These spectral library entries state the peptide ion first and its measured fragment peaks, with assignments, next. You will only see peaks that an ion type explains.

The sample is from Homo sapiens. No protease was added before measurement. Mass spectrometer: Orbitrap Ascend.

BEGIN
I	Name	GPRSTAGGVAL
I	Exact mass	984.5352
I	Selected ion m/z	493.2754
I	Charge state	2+
129.066[1] <int AG>
132.102[15] <y1+>
143.118[17] <int VA-CO>
155.082[2] <b2+>
171.113[3] <int VA>
185.129[1] <y2-H2O+>
203.139[31] <y2+>
244.138[2] <int RS>
285.156[1] <int AGGV>
333.670[2] <b8-H2O++>
383.204[3] <b9-H2O++>
418.724[2] <b10-H2O++>
427.728[3] <b10++>
499.258[2] <b5+>
570.304[5] <b6+>
627.321[4] <b7+>
656.345[1] <a8+>
684.343[61] <b8+>
783.411[100] <b9+>
826.456[13] <a10+>
837.413[6] <b10-NH3+>
854.449[29] <b10+>
END
Estimated confidence: confident, 99%